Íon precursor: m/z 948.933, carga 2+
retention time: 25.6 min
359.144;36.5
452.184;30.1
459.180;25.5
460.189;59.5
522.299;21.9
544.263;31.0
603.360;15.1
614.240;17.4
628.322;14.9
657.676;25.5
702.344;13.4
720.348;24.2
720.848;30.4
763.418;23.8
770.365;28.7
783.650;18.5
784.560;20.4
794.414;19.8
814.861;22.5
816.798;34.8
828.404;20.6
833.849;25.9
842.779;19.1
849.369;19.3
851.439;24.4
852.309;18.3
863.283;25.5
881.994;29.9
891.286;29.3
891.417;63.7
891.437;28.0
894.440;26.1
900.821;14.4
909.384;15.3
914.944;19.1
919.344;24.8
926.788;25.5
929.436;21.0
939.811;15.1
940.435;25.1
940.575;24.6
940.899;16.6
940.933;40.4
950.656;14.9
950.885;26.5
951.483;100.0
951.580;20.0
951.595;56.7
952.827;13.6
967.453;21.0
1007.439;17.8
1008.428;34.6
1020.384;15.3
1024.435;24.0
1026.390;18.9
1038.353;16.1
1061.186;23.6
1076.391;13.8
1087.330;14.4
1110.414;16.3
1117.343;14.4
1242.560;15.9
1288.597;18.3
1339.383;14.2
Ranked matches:
1. DQNTPVVHPPPTPGSC(cam)GH, leaning, 75%
Measured neutral mass: 1895.851 Da
Peaks accounted for:
359.144;36.5 n/a
452.184;30.1 n/a
459.180;25.5 b4
460.189;59.5 n/a
522.299;21.9 n/a
544.263;31.0 n/a
603.360;15.1 n/a
614.240;17.4 n/a
628.322;14.9 n/a
657.676;25.5 n/a
702.344;13.4 n/a
720.348;24.2 n/a
720.848;30.4 n/a
763.418;23.8 n/a
770.365;28.7 y15++
783.650;18.5 n/a
784.560;20.4 n/a
794.414;19.8 n/a
814.861;22.5 n/a
816.798;34.8 n/a
828.404;20.6 n/a
833.849;25.9 n/a
842.779;19.1 n/a
849.369;19.3 n/a
851.439;24.4 n/a
852.309;18.3 n/a
863.283;25.5 n/a
881.994;29.9 n/a
891.286;29.3 n/a
891.417;63.7 y17++
891.437;28.0 n/a
894.440;26.1 n/a
900.821;14.4 n/a
909.384;15.3 y9
914.944;19.1 n/a
919.344;24.8 n/a
926.788;25.5 n/a
929.436;21.0 n/a
939.811;15.1 n/a
940.435;25.1 n/a
940.575;24.6 n/a
940.899;16.6 n/a
940.933;40.4 n/a
950.656;14.9 n/a
950.885;26.5 n/a
951.483;100.0 n/a
951.580;20.0 n/a
951.595;56.7 n/a
952.827;13.6 n/a
967.453;21.0 n/a
1007.439;17.8 n/a
1008.428;34.6 n/a
1020.384;15.3 n/a
1024.435;24.0 n/a
1026.390;18.9 n/a
1038.353;16.1 n/a
1061.186;23.6 n/a
1076.391;13.8 n/a
1087.330;14.4 n/a
1110.414;16.3 n/a
1117.343;14.4 n/a
1242.560;15.9 y12
1288.597;18.3 n/a
1339.383;14.2 n/a

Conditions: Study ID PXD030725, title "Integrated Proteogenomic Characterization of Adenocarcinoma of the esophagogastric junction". The biological material was derived from Homo sapiens. Sample details: material: esophagogastric junction tissue. Protein digestion was performed with trypsin. The peptides were measured on autoflex.